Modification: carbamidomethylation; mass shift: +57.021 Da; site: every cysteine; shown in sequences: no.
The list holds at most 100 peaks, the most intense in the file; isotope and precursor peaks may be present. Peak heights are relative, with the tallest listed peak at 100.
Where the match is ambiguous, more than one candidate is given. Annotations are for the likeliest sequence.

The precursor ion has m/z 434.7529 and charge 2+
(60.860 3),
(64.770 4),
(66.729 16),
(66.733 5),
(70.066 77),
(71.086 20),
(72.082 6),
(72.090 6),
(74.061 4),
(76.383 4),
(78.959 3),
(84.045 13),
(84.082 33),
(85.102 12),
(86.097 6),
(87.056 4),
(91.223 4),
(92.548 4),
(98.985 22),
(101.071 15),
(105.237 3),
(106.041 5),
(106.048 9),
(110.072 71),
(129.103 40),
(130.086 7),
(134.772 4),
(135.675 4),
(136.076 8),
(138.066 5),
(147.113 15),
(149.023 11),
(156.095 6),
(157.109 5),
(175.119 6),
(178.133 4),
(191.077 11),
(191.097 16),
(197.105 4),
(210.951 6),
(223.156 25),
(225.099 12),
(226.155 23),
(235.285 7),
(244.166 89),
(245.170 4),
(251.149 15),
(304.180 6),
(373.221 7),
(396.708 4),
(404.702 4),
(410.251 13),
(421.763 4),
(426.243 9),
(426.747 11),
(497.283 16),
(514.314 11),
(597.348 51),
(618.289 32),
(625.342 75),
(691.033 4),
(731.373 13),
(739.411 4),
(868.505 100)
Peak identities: 868.505: prec, 244.166: y2, 70.066: immonium P, 625.342: b6, 597.348: a6, 129.103: y1-H2O, 84.082: immonium K-NH3, 226.155: y2-H2O, 497.283: b5, 101.071: immonium Q, 147.113: y1, 84.045: immonium Q-NH3, 410.251: b4, 426.243: prec-NH3(2+), 130.086: y1-NH3, 72.082: immonium V, 245.170: y2 M+1, 197.105: b2-NH3
Interpretation: RGPVSQPK
Assignment confidence: 98%
Modifications: none | Calculated monoisotopic mass: 867.4926 Da | Error: -1.6 ppm | Explained intensity: 57% | Cleavages seen: 4 of 7 | Species: Streptomyces rimosus | Precursor neutral mass: 867.491 Da | Stretches of unproven order: R1-V4

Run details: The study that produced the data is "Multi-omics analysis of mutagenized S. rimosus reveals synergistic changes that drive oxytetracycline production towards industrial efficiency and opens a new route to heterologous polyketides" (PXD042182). The biological source of the sample is Streptomyces rimosus subsp. rimosus. Experimental condition: material: cells. Protease: trypsin. For these measurements the instrument was Q Exactive HF. These are deconvoluted peaks, so an ion of higher charge, the precursor included, can appear at its 1+ m/z.